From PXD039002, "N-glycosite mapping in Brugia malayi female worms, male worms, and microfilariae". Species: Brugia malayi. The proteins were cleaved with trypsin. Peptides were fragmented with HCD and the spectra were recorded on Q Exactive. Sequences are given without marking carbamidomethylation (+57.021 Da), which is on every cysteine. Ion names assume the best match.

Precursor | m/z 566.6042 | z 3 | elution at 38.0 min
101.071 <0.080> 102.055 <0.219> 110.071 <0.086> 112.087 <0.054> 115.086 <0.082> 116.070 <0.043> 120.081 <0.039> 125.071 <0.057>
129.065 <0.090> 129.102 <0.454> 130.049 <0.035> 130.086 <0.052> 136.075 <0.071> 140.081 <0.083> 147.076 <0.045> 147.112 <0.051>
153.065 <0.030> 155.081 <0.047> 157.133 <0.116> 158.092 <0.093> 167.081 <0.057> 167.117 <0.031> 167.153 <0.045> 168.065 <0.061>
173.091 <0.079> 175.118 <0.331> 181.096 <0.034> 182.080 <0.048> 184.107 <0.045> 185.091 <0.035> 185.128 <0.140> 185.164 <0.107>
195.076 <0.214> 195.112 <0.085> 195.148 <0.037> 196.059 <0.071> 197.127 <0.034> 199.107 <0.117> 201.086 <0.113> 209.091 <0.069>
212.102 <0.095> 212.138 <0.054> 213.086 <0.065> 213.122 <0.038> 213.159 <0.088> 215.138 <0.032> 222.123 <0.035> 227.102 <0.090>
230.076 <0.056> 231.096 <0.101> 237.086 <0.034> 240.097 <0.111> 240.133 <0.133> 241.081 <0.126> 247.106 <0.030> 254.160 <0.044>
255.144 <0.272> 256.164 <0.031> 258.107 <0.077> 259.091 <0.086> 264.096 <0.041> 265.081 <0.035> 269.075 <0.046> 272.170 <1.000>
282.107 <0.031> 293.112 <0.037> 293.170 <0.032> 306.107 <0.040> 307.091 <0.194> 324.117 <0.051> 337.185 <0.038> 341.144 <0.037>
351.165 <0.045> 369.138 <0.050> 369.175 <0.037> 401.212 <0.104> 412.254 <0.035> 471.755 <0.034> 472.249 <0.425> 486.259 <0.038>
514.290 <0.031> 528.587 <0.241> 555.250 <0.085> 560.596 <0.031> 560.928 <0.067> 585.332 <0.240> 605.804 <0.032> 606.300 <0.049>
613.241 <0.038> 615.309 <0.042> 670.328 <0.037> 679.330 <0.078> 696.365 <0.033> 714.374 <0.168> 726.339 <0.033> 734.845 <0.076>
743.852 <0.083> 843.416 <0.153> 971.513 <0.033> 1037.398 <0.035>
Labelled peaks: 175.12 [y1] | 272.17 [y2] | 401.21 [y3] | 472.25 [y4] | 585.33 [y5] | 293.17 [y5^2+] | 714.37 [y6] | 843.42 [y7] | 971.51 [y8] | 486.26 [y8^2+] | 679.33 [y11^2+] | 743.85 [y12^2+] | 528.59 [y13^3+] | 212.10 [b2] | 341.14 [b3] | 158.09 [y1-NH3] | 254.16 [y2-H2O] | 255.14 [y2-NH3] | 696.37 [y6-H2O] | 605.80 [y10-H2O^2+] | 606.30 [y10-NH3^2+] | 670.33 [y11-H2O^2+] | 734.85 [y12-H2O^2+] | 195.08 [b2-NH3] | 324.12 [b3-NH3] | 184.11 [a2] | 560.60 [prec-H2O^3+] | 560.93 [prec-NH3^3+] | 157.13 [int(LA-CO)] | 173.09 [int(AE-CO)] | 185.13 [int(LA)] | 199.11 [int(PE-CO)] | 201.09 [int(AE)] | 209.09 [int(PE-H2O)] | 227.10 [int(PE)] | 231.10 [int(EE-CO)] | 240.10 [int(EQ-H2O)] | 241.08 [int(EE-H2O)] | 258.11 [int(EQ)] | 259.09 [int(EE)] | 613.24 [int(PEEQE)] | 101.07 [imm Q] | 102.06 [imm E] | 112.09 [imm R-NH3]
Proposed peptide: NPEEQEKEELAEPR (firm)
Chemical formula: C70H112N20O29 | Theoretical neutral mass: 1696.7904 Da | Order not fixed by the main ion series: E4-E6